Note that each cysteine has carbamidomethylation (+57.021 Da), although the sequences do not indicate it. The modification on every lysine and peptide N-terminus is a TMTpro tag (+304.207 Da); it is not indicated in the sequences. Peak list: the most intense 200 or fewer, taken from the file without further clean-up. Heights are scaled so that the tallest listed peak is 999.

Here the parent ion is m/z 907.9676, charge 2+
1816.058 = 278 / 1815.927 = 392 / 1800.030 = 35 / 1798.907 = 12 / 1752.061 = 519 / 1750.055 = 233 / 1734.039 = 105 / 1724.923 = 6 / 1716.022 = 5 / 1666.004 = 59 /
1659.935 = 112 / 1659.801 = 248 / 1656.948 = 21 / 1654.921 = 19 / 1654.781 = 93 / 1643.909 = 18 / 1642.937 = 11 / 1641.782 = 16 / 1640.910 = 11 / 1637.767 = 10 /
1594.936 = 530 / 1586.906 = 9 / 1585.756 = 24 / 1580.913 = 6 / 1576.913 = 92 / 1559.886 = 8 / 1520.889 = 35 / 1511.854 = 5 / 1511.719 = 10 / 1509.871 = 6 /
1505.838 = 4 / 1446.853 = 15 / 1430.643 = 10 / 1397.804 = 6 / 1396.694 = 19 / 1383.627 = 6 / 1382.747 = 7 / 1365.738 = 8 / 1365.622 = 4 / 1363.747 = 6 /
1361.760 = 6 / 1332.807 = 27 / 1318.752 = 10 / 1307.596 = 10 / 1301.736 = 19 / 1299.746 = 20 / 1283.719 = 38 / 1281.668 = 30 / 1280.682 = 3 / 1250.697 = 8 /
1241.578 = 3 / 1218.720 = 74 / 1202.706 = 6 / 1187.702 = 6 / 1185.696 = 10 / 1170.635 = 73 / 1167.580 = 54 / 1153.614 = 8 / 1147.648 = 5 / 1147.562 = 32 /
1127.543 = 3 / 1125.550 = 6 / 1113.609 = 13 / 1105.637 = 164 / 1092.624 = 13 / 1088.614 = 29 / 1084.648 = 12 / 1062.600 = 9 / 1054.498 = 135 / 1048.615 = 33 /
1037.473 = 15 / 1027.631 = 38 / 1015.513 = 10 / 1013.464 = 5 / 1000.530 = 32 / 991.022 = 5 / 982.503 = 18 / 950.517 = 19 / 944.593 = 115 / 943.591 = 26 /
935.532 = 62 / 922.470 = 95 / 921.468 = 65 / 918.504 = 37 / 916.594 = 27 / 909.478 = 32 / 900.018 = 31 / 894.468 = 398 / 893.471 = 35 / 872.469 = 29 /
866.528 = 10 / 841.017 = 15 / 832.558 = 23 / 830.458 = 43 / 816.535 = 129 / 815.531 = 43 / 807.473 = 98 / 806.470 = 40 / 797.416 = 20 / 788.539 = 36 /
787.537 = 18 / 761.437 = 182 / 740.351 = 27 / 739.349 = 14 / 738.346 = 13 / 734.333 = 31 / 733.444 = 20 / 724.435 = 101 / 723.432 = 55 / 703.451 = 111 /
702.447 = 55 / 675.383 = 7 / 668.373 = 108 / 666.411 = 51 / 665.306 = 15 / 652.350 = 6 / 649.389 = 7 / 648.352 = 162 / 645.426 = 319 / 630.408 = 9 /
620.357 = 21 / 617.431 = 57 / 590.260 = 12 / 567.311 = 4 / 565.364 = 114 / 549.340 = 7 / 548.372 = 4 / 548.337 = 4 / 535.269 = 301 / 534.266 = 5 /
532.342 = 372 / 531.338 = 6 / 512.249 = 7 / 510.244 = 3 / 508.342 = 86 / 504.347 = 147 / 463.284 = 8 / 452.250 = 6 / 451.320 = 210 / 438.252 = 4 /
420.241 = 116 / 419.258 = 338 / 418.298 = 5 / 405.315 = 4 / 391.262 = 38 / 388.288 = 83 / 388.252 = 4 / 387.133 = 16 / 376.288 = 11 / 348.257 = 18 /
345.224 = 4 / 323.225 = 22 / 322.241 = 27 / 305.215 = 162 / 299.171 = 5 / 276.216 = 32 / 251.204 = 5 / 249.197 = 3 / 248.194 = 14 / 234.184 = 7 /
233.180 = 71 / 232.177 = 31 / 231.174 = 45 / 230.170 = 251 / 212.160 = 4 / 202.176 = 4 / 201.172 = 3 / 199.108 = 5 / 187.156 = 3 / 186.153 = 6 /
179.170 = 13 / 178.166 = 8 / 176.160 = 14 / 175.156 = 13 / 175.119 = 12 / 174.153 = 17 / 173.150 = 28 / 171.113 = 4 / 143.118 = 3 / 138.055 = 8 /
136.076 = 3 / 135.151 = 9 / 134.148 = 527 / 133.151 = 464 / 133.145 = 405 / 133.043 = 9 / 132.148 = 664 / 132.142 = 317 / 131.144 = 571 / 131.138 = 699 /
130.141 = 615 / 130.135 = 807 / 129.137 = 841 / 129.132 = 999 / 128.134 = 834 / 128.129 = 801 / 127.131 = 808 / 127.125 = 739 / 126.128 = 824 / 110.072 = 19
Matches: {"DDILCPECGK": "99%"}
Monoisotopic mass: 1813.9200 Da; Precursor error: +0.4 ppm; Bond coverage: 9 of 9; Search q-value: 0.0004; Organism: Python bivittatus; Neutral mass: 1813.921 Da
Interpreted peaks:
| m/z | ion |
|---|---|
| 126.128 | reporter |
| 127.125 | reporter |
| 127.131 | reporter |
| 128.129 | reporter |
| 128.134 | reporter |
| 129.132 | reporter |
| 129.137 | reporter |
| 130.135 | reporter |
| 130.141 | reporter |
| 131.138 | reporter |
| 131.144 | reporter |
| 132.142 | reporter |
| 132.148 | reporter |
| 133.043 | imm(C(cam)) |
| 133.145 | reporter |
| 133.151 | reporter |
| 134.148 | reporter |
| 135.151 | reporter |
| 305.215 | intact tag |
| 387.133 | CPE internal |
| 420.241 | b1 |
| 451.320 | y1 |
| 508.342 | y2 |
| 535.269 | b2 |
| 620.357 | a3 |
| 648.352 | b3 |
| 668.373 | y3 |
| 733.444 | a4 |
| 761.437 | b4 |
| 797.416 | y4 |
| 893.471 | a5 |
| 894.468 | y5 |
| 921.468 | b5 |
| 1037.473 | y6-NH3 |
| 1054.498 | y6 |
| 1147.562 | b7 |
| 1167.580 | y7 |
| 1307.596 | b8 |

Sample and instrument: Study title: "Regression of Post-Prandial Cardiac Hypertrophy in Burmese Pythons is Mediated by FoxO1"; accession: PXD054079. Sample species: Python bivittatus. Conditions of this sample: material: heart ventricle tissue; mixed: pooled feeding timepoints (TMT multiplex). The peptides result from digestion with trypsin. MS/MS acquired on Q Exactive HF-X. The peak lists were processed by MaxQuant, which moves fragments of known charge to their 1+ m/z.